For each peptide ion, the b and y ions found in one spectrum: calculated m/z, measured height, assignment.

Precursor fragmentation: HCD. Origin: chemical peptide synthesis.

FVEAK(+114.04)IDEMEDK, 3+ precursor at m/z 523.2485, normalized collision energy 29
#1 (147.113, 17) <y1>
#2 (247.144, 51) <b2>
#3 (262.140, 29) <y2>
#4 (345.184, 2) <b5 2+>
#5 (376.187, 11) <b3>
#6 (391.182, 17) <y3>
#7 (447.224, 5) <b4>
#8 (522.223, 32) <y4>
#9 (561.261, 24) <y8 2+>
#10 (596.779, 26) <y9 2+>
#11 (651.265, 31) <y5>
#12 (653.803, 11) <b10 2+>
#13 (661.301, 13) <y10 2+>
#14 (689.362, 10) <b5>
#15 (710.835, 11) <y11 2+>
#16 (766.292, 100) <y6>
#17 (879.376, 72) <y7>
#18 (1121.514, 7) <y8>
#19 (1192.551, 5) <y9>

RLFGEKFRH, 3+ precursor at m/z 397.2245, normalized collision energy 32
#1 (156.077, 49) <y1>
#2 (230.127, 5) <y3 2+>
#3 (270.192, 47) <b2>
#4 (294.174, 11) <y4 2+>
#5 (312.178, 18) <y2>
#6 (358.696, 2) <y5 2+>
#7 (387.206, 3) <y6 2+>
#8 (417.261, 24) <b3>
#9 (439.748, 3) <b7 2+>
#10 (459.246, 100) <y3>
#11 (460.741, 3) <y7 2+>
#12 (474.282, 69) <b4>
#13 (517.798, 12) <b8 2+>
#14 (587.341, 26) <y4>
#15 (603.325, 56) <b5>
#16 (716.384, 4) <y5>
#17 (731.420, 10) <b6>
#18 (773.405, 8) <y6>
#19 (920.474, 2) <y7>

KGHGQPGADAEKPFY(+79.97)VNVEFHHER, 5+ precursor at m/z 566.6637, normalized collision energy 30
#1 (175.119, 17) <y1>
#2 (186.124, 7) <b2>
#3 (190.606, 18) <b4 2+>
#4 (221.114, 5) <y3 2+>
#5 (245.130, 3) <b8 3+>
#6 (254.635, 41) <b5 2+>
#7 (289.643, 19) <y4 2+>
#8 (303.161, 13) <b6 2+>
#9 (304.162, 14) <y2>
#10 (331.672, 40) <b7 2+>
#11 (350.165, 3) <b11 3+>
#12 (363.178, 35) <y5 2+>
#13 (367.191, 24) <b8 2+>
#14 (424.704, 14) <b9 2+>
#15 (425.214, 7) <b13 3+>
#16 (427.699, 12) <y6 2+>
#17 (441.220, 48) <y3>
#18 (460.223, 5) <b10 2+>
#19 (477.233, 13) <y7 2+>
#20 (508.263, 72) <b5>
#21 (524.744, 2) <b11 2+>
#22 (534.255, 16) <y8 2+>
#23 (551.912, 60) <y12 3+>
#24 (555.247, 12) <b15 3+>
#25 (578.279, 35) <y4>
#26 (583.789, 7) <y9 2+>
#27 (594.610, 7) <y13 3+>
#28 (626.284, 3) <b17 3+>
#29 (637.624, 5) <y14 3+>
#30 (661.303, 28) <y15 3+>
#31 (699.646, 50) <y16 3+>
#32 (705.304, 10) <y10 2+>
#33 (723.325, 36) <y17 3+>
#34 (725.348, 37) <y5>
#35 (733.374, 5) <b8>
#36 (742.332, 62) <y18 3+>
#37 (774.683, 54) <y19 3+>
#38 (778.838, 18) <y11 2+>
#39 (827.364, 100) <y12 2+>
#40 (832.367, 5) <b15 2+>
#41 (836.376, 4) <y21 3+>
#42 (854.390, 31) <y6>
#43 (881.901, 4) <b16 2+>
#44 (891.412, 9) <y13 2+>
#45 (919.438, 3) <b10>
#46 (938.923, 4) <b17 2+>
#47 (953.459, 10) <y7>
#48 (991.451, 4) <y15 2+>
#49 (1048.481, 6) <b11>
#50 (1067.502, 11) <y8>
#51 (1112.994, 3) <y18 2+>
#52 (1166.570, 2) <y9>

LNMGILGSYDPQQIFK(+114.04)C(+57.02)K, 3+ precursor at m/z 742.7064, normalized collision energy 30
#1 (147.113, 22) <y1>
#2 (228.134, 90) <b2>
#3 (307.143, 33) <y2>
#4 (359.175, 8) <b3>
#5 (416.196, 35) <b4>
#6 (529.280, 22) <b5>
#7 (549.281, 37) <y3>
#8 (581.805, 100) <y8 2+>
#9 (639.319, 13) <y9 2+>
#10 (696.350, 73) <y4>
#11 (720.851, 6) <y10 2+>
#12 (764.367, 5) <y11 2+>
#13 (792.877, 30) <y12 2+>
#14 (809.434, 45) <y5>
#15 (849.419, 33) <y13 2+>
#16 (905.961, 3) <y14 2+>
#17 (934.472, 7) <y15 2+>
#18 (937.492, 31) <y6>
#19 (949.481, 3) <b9>
#20 (999.992, 7) <y16 2+>
#21 (1064.508, 7) <b10>
#22 (1162.604, 63) <y8>
#23 (1277.631, 14) <y9>
#24 (1584.748, 6) <y12>

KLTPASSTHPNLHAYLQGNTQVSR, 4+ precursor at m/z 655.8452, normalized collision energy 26
#1 (175.119, 10) <y1>
#2 (242.186, 10) <b2>
#3 (262.151, 20) <y2>
#4 (343.234, 10) <b3>
#5 (462.251, 40) <b9 2+>
#6 (485.928, 40) <b14 3+>
#7 (489.278, 20) <y4>
#8 (540.283, 60) <b15 3+>
#9 (577.977, 30) <b16 3+>
#10 (590.326, 20) <y5>
#11 (620.664, 50) <b17 3+>
#12 (639.671, 20) <b18 3+>
#13 (692.870, 30) <b13 2+>
#14 (704.369, 20) <y6>
#15 (728.389, 40) <b14 2+>
#16 (760.049, 50) <y21 3+>
#17 (761.390, 100) <y7>
#18 (787.077, 20) <b22 3+>
#19 (793.732, 50) <y22 3+>
#20 (809.920, 50) <b15 2+>
#21 (831.426, 20) <y23 3+>
#22 (849.440, 30) <y15 2+>
#23 (866.462, 30) <b16 2+>
#24 (889.449, 60) <y8>
#25 (1002.533, 20) <y9>